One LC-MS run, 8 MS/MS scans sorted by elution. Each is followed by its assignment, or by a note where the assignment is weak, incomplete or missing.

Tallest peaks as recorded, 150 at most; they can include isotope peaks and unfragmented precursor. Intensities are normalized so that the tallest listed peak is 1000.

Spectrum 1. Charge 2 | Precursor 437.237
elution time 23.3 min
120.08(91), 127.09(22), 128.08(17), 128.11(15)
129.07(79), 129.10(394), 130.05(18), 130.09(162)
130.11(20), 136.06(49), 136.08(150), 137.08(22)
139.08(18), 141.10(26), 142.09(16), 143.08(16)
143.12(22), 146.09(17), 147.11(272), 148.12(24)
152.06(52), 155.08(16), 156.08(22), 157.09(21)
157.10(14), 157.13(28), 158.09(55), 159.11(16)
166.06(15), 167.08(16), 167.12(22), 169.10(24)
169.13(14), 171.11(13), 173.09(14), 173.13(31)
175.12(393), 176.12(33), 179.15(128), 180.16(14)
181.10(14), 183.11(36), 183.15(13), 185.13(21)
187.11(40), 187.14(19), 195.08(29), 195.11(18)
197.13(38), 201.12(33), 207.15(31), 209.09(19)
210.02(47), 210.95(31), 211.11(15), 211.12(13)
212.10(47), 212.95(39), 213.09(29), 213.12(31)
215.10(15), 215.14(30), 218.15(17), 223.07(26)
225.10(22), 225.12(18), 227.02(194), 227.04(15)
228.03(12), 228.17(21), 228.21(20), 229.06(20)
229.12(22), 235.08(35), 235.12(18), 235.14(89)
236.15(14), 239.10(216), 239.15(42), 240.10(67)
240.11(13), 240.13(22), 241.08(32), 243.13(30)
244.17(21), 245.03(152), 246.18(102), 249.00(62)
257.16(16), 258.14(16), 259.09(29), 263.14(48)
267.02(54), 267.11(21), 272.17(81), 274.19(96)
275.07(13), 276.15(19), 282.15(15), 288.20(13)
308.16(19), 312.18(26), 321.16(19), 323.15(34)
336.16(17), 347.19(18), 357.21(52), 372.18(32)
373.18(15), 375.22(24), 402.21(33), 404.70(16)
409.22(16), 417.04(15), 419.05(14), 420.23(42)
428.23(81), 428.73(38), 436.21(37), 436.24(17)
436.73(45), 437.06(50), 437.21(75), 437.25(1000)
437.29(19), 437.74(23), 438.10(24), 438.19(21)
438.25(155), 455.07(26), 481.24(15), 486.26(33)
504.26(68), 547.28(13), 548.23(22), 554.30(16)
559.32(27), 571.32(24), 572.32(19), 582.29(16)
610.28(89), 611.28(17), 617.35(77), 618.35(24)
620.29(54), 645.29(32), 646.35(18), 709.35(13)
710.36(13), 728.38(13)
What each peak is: y1 (147.11), y2 (246.18), y3 (375.22), y4 (504.26), y5 (617.35), y1-H2O (129.10), y1-NH3 (130.09), y2-H2O (228.17), y3-H2O (357.21), y4-H2O (486.26), y6-NH3 (728.38), b2-NH3 (240.10), b4-H2O (481.24), b5-H2O (610.28), b6-H2O (709.35), precursor-H2O²⁺ (428.23), y1-H2O 13C (130.11), y1 13C (148.12), precursor-H2O²⁺ 13C (428.73), b5-H2O 13C (611.28), y5 13C (618.35)
Interpretation: QQLEEVK 90%
Intensity explained: 22%

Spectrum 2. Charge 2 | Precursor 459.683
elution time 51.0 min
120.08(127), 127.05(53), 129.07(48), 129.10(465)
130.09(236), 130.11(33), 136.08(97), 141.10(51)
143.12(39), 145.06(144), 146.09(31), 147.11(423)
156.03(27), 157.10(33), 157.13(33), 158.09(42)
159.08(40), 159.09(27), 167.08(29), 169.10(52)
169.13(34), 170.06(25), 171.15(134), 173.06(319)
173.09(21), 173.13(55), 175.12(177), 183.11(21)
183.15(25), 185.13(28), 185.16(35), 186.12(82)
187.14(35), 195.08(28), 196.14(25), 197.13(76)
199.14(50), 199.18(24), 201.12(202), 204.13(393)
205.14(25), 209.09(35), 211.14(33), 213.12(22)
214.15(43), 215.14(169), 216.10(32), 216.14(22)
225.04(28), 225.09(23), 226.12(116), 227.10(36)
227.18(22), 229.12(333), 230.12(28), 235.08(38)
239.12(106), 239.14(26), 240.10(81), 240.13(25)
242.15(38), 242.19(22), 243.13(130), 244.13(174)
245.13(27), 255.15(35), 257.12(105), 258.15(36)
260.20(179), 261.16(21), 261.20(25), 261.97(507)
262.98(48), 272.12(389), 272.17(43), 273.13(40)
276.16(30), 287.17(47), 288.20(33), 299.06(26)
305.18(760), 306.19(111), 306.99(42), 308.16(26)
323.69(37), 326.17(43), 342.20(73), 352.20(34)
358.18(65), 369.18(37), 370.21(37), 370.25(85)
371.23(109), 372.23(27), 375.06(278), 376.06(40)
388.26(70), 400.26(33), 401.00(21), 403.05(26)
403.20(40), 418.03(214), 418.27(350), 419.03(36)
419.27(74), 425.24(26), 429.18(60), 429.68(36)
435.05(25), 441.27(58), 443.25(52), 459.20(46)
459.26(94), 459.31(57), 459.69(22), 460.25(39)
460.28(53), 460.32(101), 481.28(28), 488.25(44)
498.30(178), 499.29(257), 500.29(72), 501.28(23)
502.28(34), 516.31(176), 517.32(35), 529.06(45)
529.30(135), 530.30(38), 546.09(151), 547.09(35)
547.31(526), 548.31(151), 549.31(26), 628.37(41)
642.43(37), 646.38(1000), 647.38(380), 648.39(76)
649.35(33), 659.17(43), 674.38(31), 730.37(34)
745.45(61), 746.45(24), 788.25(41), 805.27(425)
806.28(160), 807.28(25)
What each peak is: no assignments
Interpretation: unassigned

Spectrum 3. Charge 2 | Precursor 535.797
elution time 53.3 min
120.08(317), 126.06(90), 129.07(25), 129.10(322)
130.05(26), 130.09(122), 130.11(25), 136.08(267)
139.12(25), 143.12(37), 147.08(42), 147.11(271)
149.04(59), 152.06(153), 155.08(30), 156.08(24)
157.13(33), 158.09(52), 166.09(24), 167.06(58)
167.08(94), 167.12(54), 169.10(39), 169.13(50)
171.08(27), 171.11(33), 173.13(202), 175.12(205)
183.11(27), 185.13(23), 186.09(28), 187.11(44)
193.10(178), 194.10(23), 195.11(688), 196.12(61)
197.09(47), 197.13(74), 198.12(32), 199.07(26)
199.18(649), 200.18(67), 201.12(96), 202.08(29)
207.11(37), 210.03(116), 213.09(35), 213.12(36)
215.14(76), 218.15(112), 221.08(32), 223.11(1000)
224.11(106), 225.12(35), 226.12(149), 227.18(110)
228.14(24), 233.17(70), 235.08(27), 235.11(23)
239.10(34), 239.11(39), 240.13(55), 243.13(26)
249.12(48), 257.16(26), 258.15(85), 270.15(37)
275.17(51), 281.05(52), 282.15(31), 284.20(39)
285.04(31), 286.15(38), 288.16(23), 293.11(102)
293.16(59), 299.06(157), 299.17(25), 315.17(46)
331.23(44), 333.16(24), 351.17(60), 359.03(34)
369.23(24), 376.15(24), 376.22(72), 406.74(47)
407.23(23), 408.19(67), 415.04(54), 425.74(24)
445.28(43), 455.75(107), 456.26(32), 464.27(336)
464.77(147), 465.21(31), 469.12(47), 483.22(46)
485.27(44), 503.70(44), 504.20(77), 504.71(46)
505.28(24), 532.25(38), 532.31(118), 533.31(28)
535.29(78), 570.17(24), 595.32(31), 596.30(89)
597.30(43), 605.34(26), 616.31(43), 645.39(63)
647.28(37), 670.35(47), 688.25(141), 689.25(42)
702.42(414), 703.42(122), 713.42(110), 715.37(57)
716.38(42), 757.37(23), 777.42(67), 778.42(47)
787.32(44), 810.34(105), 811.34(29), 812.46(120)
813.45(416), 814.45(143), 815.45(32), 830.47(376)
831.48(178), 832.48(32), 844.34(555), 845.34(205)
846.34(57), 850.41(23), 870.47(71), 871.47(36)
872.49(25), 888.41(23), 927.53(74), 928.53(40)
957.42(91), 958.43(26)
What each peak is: no assignments
Interpretation: no confident match

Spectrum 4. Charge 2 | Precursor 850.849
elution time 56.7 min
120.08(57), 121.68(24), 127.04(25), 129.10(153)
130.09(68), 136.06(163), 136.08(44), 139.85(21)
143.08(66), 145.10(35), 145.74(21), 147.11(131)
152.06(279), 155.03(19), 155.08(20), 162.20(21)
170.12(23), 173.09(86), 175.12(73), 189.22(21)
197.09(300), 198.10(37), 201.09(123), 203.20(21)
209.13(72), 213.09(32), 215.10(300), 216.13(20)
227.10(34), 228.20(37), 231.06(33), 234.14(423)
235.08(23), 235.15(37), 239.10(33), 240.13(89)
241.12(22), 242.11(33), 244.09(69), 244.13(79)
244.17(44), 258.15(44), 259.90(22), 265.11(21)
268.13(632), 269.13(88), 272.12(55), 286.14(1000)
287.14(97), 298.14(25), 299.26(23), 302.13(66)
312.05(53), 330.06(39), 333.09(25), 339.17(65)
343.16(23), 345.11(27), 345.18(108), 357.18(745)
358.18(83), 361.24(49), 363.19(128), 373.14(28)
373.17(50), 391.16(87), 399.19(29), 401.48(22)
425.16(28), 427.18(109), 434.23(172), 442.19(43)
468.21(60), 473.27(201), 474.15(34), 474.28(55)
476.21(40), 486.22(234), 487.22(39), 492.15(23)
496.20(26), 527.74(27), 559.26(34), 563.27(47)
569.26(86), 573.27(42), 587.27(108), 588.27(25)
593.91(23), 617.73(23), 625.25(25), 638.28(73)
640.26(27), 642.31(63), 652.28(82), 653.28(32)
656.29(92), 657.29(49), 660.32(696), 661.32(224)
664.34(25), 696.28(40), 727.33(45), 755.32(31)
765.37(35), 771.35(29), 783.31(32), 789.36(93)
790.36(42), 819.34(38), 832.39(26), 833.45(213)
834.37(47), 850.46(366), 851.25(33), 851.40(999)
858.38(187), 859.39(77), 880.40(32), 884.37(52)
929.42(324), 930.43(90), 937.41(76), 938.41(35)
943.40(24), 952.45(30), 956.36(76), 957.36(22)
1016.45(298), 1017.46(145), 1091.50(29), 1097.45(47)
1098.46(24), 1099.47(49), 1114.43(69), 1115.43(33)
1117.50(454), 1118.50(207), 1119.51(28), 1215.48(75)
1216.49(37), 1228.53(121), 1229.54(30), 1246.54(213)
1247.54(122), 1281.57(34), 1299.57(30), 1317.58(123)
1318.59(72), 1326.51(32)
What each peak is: no assignments
Interpretation: no confident match

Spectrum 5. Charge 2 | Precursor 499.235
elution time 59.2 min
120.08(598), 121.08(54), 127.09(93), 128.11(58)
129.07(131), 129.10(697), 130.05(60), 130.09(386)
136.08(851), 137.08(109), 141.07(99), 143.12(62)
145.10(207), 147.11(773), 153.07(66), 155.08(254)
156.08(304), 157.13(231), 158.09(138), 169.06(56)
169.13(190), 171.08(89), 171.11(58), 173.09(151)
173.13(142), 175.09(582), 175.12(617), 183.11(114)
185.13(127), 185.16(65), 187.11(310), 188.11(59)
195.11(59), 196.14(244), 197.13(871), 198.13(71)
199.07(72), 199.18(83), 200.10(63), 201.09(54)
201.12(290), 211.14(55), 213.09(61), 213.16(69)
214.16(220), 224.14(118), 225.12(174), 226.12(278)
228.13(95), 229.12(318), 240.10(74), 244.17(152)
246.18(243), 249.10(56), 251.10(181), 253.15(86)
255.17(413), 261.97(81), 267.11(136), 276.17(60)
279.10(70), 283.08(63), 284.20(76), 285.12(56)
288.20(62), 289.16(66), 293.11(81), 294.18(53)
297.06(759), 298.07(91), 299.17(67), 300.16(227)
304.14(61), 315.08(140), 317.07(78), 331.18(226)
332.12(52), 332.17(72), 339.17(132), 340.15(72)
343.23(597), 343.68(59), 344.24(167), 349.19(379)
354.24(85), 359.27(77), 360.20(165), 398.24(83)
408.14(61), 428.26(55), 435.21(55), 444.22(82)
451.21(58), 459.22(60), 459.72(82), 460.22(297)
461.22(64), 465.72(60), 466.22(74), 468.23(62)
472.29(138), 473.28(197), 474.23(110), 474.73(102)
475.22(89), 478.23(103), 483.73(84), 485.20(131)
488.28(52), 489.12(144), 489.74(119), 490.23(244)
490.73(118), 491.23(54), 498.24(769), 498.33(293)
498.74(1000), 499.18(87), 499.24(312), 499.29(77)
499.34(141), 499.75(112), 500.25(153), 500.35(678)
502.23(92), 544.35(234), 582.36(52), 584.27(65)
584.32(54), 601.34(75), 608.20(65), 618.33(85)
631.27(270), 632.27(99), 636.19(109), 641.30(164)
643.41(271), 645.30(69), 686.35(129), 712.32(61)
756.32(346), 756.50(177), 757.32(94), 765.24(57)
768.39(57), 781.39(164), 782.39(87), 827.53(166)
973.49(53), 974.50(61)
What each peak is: no assignments
Interpretation: unassigned

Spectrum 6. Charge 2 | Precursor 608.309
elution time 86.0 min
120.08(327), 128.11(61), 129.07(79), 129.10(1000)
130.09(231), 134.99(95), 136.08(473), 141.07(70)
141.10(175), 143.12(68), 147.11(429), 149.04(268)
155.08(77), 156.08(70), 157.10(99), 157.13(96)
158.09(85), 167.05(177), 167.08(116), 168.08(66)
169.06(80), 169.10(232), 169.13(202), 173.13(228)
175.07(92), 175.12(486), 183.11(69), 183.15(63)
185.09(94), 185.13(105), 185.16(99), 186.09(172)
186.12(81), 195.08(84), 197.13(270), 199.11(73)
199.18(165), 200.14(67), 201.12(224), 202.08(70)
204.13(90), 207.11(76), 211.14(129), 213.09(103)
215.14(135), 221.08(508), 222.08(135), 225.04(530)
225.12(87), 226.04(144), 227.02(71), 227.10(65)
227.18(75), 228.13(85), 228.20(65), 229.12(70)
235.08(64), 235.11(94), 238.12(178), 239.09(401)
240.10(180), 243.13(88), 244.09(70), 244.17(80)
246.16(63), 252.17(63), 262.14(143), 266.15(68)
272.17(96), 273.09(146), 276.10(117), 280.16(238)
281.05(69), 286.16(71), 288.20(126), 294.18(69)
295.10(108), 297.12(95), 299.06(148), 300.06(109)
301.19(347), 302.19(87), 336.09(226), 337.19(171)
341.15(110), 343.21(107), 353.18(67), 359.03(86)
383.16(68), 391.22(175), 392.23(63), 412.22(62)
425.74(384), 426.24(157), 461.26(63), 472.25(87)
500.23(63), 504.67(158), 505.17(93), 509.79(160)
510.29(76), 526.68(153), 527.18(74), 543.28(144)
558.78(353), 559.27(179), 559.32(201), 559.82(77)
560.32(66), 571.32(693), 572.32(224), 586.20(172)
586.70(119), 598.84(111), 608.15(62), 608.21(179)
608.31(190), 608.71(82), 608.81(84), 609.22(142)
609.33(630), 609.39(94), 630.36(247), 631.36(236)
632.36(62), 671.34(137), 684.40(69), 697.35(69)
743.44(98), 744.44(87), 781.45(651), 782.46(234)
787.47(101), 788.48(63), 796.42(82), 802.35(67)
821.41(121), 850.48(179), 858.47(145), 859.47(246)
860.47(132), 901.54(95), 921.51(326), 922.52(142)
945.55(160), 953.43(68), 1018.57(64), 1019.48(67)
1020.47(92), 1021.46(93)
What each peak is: no assignments
Interpretation: no peptide assigned

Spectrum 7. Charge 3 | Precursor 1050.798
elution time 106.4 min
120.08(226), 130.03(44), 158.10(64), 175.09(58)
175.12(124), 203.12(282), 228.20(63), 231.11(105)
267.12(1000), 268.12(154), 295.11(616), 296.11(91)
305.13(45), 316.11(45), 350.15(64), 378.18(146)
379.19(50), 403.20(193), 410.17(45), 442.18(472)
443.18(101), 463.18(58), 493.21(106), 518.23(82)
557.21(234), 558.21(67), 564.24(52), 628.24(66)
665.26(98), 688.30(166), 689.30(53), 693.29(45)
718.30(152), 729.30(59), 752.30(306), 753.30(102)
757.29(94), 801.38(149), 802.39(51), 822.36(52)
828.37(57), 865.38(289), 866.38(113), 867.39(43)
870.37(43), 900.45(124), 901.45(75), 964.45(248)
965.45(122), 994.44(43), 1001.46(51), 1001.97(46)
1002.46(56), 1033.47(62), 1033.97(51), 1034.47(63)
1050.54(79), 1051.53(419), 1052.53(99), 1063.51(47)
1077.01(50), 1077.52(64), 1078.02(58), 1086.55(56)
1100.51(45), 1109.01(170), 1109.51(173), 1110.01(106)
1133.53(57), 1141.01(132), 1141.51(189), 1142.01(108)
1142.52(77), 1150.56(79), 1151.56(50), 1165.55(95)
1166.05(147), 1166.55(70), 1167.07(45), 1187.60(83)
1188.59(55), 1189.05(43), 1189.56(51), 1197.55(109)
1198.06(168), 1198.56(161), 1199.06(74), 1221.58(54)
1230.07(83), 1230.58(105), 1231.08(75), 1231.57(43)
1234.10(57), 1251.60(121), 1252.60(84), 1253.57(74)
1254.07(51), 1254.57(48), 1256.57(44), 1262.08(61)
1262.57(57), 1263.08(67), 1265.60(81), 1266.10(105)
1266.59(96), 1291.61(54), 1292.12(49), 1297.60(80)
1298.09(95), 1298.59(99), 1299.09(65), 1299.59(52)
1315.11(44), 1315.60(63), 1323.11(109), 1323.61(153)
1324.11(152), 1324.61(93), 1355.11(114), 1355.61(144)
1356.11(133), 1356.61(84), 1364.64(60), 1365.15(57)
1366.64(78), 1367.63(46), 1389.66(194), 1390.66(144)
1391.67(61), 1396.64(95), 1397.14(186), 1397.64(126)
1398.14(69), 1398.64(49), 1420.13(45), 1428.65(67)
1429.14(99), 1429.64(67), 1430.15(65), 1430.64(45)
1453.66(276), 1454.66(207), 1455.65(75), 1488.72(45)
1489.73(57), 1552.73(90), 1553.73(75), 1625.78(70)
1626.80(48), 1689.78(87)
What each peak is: no assignments
Interpretation: no confident match

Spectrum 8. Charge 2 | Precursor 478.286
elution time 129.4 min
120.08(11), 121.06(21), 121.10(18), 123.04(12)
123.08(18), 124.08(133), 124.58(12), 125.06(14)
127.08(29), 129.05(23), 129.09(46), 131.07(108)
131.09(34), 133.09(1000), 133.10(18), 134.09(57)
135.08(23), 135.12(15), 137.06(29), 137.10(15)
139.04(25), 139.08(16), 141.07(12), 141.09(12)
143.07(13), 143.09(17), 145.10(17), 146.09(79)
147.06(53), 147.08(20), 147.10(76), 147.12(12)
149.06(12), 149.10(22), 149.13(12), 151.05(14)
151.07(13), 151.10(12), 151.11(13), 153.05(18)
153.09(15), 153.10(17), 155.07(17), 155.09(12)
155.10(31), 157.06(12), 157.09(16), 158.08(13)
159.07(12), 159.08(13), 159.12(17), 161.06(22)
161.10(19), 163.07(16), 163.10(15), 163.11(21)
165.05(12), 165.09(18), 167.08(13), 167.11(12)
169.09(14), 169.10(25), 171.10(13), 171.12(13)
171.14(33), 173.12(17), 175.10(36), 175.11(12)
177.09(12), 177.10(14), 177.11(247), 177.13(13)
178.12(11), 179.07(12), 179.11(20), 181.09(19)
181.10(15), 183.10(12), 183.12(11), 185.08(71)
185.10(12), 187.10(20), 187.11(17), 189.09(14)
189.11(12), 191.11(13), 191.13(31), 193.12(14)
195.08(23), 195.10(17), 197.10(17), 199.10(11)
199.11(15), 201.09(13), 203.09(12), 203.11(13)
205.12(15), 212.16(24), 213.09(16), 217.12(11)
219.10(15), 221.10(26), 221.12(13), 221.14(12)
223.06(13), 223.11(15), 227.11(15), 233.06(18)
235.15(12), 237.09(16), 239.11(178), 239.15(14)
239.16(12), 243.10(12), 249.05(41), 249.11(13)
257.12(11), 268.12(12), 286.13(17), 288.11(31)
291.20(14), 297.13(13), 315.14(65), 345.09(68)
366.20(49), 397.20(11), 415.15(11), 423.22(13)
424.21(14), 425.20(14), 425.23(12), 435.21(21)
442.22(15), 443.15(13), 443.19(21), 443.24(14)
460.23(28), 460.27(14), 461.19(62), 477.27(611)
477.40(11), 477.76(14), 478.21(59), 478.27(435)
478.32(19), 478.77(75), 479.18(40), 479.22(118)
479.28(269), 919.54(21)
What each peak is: no assignments
Interpretation: no reliable match

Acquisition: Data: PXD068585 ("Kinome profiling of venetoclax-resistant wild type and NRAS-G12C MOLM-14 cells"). The sample was taken from Homo sapiens. The study asks how acute myeloid leukemia cells become resistant to venetoclax and gilteritinib, with RAS pathway stimulation as the suspected cause. Kinome profiling by multiplexed kinase inhibitor bead enrichment compared MOLM-14 cells with wild type or G12C-mutant NRAS, either treatment-naive or venetoclax resistant. Conditions of this sample: strain: MOLM-14; material: cells; genotype: NRAS G12C; extract: multiplexed kinase inhibitor bead enrichment. Digestion: trypsin. Instrument and fragmentation method: Q Exactive HF, HCD.